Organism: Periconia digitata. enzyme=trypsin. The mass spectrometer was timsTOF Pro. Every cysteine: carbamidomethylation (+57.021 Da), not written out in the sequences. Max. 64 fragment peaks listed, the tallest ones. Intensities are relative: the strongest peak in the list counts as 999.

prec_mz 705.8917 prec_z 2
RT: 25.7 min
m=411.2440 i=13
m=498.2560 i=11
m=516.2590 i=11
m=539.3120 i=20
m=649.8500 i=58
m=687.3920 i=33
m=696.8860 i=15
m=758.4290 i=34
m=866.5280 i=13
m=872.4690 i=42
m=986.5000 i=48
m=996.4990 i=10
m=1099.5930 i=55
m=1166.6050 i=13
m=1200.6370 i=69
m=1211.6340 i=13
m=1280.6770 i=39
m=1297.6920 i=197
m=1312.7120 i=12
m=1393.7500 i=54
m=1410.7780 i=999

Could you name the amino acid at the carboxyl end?
That is arginine (R).

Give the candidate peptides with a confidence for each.
IPTLNNAYIHVR
Reliability: very high
Also possible: none

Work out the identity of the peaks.
ion	m/z
y3	411.2440
y5	687.3920
y6	758.4290
y7	872.4690
y8	986.5000
y9	1099.5930
y10	1200.6370
y11	1297.6920
b5	539.3120
y11-NH3	1280.6770
precursor-H2O^2	696.8860
precursor	1410.7780